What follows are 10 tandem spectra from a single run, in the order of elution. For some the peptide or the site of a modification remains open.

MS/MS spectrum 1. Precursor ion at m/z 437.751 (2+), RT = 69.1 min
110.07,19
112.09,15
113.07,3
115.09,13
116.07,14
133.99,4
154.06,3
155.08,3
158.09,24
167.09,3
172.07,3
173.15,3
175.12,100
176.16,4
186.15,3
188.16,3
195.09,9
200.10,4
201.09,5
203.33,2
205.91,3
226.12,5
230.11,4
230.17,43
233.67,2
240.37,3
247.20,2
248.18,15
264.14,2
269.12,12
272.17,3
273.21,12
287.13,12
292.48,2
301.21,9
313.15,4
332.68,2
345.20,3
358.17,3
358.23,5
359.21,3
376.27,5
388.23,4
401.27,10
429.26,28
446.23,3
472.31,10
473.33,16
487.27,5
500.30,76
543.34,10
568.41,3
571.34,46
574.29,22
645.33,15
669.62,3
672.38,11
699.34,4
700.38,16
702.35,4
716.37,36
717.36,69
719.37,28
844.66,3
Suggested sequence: (tmt)-AGAAAER
Probability correct: 65%
Peak annotations:
ion	m/z
immonium R-NH3	112.09
y1-NH3	158.09
y1	175.12
int GAA	200.10
int AE	201.09
intact tag	230.17
a1	273.21
y2-NH3	287.13
b1	301.21
y3-NH3	358.17
b2	358.23
a3	401.27
b3	429.26
y4	446.23
a4	472.31
b4	500.30
a5	543.34
b5	571.34
y6	574.29
a6	672.38
b6	700.38

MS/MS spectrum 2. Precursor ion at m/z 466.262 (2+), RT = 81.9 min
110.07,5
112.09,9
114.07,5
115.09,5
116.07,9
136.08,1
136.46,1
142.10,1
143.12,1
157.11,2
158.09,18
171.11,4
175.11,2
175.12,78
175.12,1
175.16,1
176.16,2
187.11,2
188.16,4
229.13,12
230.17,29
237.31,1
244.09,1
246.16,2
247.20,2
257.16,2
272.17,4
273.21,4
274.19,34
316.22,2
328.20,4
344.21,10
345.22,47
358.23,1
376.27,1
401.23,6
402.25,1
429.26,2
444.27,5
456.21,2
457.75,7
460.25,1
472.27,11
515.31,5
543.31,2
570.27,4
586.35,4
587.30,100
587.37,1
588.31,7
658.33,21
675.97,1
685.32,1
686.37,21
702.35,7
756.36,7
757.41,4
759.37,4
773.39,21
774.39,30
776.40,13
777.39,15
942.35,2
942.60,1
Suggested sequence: (tmt)-NGADVAR
Probability correct: 90%
Molecular formula: C35[13C]4H67N12[15N]O13
Matched intensity: 63%
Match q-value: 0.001
Organism: Chlamydomonas reinhardtii
Peak annotations:
ion	m/z
immonium R-NH3	112.09
int VA-CO	143.12
y1-H2O	157.11
y1-NH3	158.09
int VA	171.11
y1	175.12
y2-NH3	229.13
intact tag	230.17
int GAD	244.09
y2	246.16
a1	316.22
y3-NH3	328.20
b1	344.21
y3	345.22
b2	401.23
a3	444.27
precursor-NH3++	457.75
y4	460.25
b3	472.27
b4-NH3	570.27
b4	587.30
y6	588.31
b5	686.37
b6	757.41

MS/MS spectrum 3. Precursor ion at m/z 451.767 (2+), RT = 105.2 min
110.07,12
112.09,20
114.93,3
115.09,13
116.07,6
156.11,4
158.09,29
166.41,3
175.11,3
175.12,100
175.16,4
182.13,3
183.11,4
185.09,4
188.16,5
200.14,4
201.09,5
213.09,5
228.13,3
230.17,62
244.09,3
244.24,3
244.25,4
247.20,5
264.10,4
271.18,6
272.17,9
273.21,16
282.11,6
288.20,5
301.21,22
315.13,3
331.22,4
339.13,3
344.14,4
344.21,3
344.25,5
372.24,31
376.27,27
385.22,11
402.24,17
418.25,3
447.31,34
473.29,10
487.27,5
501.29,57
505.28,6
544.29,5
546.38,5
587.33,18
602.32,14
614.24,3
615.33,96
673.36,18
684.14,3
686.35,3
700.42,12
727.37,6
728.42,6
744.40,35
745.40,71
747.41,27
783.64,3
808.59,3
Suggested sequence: (tmt)-AEAGGLR
Probability correct: 40%
Peak annotations:
ion	m/z
immonium R-NH3	112.09
y1-NH3	158.09
y1	175.12
int EA	201.09
int GGL	228.13
intact tag	230.17
y2-NH3	271.18
a1	273.21
y2	288.20
b1	301.21
int EAGG	315.13
y4-NH3	385.22
y4	402.24
b3	501.29
a5	587.33
y6	602.32
b5	615.33
a6	700.42
b6	728.42

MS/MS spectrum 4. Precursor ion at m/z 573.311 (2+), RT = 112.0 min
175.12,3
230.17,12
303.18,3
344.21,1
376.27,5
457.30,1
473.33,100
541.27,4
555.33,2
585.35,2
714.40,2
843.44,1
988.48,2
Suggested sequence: (tmt)-NLQEEQR
Probability correct: 90%
Molecular formula: C44[13C]4H81N14[15N]O17
Matched intensity: 17%
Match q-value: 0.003
Organism: Chlamydomonas reinhardtii
Peak annotations:
ion	m/z
y1	175.12
intact tag	230.17
y2	303.18
b1	344.21
b2	457.30
b3	585.35
b4	714.40
b5	843.44

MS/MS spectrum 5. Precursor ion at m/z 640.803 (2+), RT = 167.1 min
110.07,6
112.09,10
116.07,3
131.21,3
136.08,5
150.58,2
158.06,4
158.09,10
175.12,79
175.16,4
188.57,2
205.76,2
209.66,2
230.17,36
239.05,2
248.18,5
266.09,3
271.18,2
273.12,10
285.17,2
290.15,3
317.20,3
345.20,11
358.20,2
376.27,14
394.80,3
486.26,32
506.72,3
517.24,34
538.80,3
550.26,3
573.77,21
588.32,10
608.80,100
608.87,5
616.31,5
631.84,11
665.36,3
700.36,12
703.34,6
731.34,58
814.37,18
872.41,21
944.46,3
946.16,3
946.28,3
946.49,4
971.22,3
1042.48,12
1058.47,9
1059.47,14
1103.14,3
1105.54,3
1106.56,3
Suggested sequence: (tmt)-DGDVDM(ox)LDR
Probability correct: 75%
Peak annotations:
ion	m/z
immonium R-NH3	112.09
y1-NH3	158.09
y1	175.12
intact tag	230.17
y2-NH3	273.12
y2	290.15
a1	317.20
b1	345.20
y4-CH4SO	486.26
b3	517.24
y4	550.26
a4	588.32
precursor-CH4SO++	608.80
b4	616.31
y6-CH4SO	700.36
a5	703.34
b5	731.34
b6-CH4SO	814.37
y8-CH4SO	872.41
b8-CH4SO	1042.48

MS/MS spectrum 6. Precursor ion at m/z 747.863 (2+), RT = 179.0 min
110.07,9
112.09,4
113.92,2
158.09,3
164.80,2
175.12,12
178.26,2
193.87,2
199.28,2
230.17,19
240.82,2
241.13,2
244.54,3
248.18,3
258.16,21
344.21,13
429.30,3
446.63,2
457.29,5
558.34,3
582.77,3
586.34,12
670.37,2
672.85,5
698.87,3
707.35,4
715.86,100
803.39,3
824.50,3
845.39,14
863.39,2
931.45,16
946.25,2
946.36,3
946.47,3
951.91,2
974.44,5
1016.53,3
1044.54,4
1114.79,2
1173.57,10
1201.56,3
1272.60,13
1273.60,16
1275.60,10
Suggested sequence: (tmt)-NLEGC(cam)QIEM(ox)R
Probability correct: 85%
Molecular formula: C57[13C]4H104N17[15N]O21S2
Matched intensity: 70%
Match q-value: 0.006
Peak annotations:
ion	m/z
immonium R-NH3	112.09
y1-NH3	158.09
y1	175.12
intact tag	230.17
y2-CH4SO	258.16
b1	344.21
a2	429.30
b2	457.29
a3	558.34
b3	586.34
precursor-CH4SO++	715.86
b5	803.39
y7-CH4SO	845.39
b6	931.45
y8-CH4SO	974.44
a7	1016.53
b7	1044.54
b8	1173.57

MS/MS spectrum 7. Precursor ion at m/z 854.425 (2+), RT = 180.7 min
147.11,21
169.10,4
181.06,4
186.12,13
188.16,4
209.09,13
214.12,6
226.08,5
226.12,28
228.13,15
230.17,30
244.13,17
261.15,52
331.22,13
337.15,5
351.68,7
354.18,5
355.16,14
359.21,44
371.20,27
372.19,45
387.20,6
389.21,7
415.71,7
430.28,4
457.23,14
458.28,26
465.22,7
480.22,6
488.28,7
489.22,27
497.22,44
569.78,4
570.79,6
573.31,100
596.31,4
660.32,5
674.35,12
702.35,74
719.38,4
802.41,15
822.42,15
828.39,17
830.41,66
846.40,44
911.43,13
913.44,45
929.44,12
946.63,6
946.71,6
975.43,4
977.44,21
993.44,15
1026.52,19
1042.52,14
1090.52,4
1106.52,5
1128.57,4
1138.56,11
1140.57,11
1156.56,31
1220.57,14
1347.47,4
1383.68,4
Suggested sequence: no confident match

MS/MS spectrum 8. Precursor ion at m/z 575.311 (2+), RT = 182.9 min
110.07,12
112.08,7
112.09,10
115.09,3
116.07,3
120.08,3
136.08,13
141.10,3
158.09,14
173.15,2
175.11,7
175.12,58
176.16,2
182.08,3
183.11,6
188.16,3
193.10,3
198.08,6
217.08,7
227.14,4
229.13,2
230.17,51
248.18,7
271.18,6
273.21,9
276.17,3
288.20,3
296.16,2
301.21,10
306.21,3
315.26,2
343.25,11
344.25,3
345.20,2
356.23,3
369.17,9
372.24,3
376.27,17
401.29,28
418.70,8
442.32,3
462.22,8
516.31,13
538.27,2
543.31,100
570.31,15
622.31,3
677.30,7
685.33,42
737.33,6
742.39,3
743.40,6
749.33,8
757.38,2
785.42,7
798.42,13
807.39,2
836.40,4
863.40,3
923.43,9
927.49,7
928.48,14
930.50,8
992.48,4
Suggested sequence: (tmt)-AAM(ox)DDILR
Probability correct: 85%
Molecular formula: C45[13C]4H85N12[15N]O16S
Matched intensity: 61%
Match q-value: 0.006
Organism: Chlamydomonas reinhardtii
Peak annotations:
ion	m/z
immonium R-NH3	112.09
y1-NH3	158.09
y1	175.12
intact tag	230.17
y2-NH3	271.18
a1	273.21
y2	288.20
b1	301.21
a2	344.25
b2	372.24
y3	401.29
y4	516.31
precursor-CH4SO++	543.31
b4-CH4SO	570.31
b5-CH4SO	685.33
b5	749.33
y7-CH4SO	785.42
b6-CH4SO	798.42

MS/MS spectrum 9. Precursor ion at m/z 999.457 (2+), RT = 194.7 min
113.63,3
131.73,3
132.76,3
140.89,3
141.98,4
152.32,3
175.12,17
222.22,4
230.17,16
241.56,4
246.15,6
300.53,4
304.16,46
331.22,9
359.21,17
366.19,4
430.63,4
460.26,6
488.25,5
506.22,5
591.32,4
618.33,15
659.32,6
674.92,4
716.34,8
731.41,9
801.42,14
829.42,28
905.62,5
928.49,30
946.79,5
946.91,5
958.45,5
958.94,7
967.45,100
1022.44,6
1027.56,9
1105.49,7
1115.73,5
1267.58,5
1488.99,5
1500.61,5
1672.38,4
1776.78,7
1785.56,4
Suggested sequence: (tmt)-EENGGLVVM(ox)ASC(cam)SDER
Probability correct: 95%
Molecular formula: C76[13C]4H133N22[15N]O32S2
Matched intensity: 69%
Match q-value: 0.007
Organism: Chlamydomonas reinhardtii
Peak annotations:
ion	m/z
y1	175.12
intact tag	230.17
y2	304.16
a1	331.22
b1	359.21
a2	460.26
b2	488.25
y4	506.22
b4	659.32
b5	716.34
a6	801.42
b6	829.42
b7	928.49
precursor-CH4SO++	967.45
b8	1027.56
y10-CH4SO	1105.49

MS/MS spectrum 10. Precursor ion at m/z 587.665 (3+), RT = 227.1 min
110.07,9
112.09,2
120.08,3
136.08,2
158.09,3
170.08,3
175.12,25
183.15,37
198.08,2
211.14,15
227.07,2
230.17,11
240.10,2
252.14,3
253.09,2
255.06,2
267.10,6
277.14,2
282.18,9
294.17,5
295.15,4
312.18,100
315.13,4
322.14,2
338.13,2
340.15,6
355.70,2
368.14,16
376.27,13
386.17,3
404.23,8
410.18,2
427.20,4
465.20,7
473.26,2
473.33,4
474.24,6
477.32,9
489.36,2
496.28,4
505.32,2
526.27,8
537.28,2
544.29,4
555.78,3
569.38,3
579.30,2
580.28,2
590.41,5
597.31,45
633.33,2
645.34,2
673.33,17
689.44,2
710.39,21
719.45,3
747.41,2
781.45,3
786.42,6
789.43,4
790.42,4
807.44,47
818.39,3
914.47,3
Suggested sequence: (tmt)-ENAELQQELTK(tmt)
Probability correct: 90%
Molecular formula: C70[13C]8H131N17[15N]2O26
Matched intensity: 14%
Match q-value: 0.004
Organism: Chlamydomonas reinhardtii
Peak annotations:
ion	m/z
intact tag	230.17
y1	376.27
b2	473.26
y2	477.32
b3	544.29
y3	590.41
a4	645.34
b4	673.33
y4	719.45
b5	786.42
b6	914.47

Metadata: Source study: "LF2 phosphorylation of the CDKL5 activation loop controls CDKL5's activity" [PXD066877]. Species of origin: Chlamydomonas reinhardtii. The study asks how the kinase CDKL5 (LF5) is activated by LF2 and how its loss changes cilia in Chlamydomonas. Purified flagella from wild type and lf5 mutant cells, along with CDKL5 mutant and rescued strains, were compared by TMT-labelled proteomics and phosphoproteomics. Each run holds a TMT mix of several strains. The sample: method: TMT 6-plex, Q Exactive Plus. Protease: trypsin. The technique used to fragment the peptides was HCD.